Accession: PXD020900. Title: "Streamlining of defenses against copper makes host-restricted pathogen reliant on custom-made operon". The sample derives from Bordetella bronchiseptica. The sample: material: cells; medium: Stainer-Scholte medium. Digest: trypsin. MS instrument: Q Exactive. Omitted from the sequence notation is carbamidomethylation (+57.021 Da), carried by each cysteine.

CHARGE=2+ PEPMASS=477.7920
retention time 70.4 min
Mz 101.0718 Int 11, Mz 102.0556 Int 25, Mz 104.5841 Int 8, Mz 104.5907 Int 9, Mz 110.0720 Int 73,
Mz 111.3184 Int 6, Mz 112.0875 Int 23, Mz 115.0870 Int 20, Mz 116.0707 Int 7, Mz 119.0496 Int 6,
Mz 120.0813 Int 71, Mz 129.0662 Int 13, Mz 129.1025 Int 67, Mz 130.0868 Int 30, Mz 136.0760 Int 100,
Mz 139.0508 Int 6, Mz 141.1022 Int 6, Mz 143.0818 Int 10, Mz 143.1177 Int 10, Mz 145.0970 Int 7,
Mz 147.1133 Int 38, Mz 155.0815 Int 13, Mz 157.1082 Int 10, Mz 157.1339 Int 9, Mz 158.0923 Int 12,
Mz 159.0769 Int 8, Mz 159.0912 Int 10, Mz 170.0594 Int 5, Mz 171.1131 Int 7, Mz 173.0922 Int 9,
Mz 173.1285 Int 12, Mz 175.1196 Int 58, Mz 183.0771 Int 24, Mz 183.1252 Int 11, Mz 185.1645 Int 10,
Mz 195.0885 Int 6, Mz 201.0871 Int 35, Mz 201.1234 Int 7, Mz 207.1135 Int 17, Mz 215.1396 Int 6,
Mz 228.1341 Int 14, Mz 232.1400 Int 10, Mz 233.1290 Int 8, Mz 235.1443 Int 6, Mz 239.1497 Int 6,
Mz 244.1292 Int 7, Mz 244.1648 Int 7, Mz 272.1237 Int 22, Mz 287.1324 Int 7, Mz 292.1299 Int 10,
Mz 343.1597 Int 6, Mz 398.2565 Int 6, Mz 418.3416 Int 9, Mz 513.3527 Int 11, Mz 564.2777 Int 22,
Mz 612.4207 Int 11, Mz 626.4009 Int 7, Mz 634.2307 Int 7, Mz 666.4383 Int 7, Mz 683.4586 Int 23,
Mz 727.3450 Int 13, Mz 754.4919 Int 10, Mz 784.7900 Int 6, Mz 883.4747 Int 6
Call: [Formyl]-TAAAVRPIK
P(correct): 85%
Other contenders: none in contention
Chemical formula: C42H75N13O12; Share of listed intensity explained: 33%; Bonds covered: 5 of 8; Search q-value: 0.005; Protein match: DNA-binding protein HU (hup, A0ABR4R8P5); Species: Bordetella bronchiseptica; Neutral mass: 953.569 Da
Ion assignments:
147.11,y(1)
513.35,y(4)
612.42,y(5)
683.46,y(6)
754.49,y(7)
201.09,b(2)
272.12,b(3)
343.16,b(4)
129.10,y(1)-H2O
130.09,y(1)-NH3
666.44,y(6)-NH3
183.08,b(2)-H2O
102.06,a(1)
173.09,a(2)
244.13,a(3)
112.09,imm(R-NH3)